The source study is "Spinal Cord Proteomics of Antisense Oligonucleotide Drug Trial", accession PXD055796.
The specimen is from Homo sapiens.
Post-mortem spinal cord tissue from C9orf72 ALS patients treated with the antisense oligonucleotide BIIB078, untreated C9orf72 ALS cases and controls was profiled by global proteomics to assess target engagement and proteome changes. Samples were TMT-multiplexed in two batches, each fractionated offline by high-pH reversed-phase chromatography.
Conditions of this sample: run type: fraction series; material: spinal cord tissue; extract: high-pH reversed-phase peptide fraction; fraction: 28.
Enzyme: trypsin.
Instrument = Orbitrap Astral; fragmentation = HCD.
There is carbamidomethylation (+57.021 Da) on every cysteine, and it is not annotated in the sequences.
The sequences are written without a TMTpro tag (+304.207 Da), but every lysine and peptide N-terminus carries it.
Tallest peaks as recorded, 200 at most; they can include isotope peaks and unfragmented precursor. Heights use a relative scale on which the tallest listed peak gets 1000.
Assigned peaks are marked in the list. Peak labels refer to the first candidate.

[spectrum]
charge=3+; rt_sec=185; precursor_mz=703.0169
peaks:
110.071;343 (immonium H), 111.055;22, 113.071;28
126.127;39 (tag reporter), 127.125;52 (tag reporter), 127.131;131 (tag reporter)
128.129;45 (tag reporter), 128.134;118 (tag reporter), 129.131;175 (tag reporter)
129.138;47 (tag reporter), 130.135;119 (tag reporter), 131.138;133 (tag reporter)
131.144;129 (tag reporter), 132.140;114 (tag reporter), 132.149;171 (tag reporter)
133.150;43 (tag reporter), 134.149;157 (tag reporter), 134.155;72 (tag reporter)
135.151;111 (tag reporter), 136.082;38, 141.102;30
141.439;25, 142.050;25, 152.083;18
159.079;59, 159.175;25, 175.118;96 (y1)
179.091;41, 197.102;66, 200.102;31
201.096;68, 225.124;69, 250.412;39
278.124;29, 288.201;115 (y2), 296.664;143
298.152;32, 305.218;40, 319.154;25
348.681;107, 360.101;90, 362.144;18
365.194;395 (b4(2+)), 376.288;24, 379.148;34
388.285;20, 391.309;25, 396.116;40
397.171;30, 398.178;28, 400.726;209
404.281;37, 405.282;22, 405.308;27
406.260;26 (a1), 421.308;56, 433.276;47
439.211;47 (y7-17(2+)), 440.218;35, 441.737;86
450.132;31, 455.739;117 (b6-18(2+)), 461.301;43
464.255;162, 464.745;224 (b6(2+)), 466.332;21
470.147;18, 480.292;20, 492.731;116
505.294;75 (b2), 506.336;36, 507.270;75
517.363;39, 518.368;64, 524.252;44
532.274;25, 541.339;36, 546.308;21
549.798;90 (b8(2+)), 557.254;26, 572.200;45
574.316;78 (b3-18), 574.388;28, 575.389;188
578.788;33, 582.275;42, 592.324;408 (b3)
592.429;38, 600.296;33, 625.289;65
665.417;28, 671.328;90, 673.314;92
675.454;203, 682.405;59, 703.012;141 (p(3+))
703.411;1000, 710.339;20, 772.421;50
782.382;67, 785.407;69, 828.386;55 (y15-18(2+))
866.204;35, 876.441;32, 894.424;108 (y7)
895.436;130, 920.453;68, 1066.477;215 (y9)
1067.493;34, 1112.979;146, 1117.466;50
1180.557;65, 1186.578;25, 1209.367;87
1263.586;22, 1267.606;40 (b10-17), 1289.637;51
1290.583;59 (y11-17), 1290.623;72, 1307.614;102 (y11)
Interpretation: Q[Deamidated]ASHAQLGDAYDQEIR
How sure: 70%
Could also be: another sequence or form, probability 30%
Observed mass: 2106.029 Da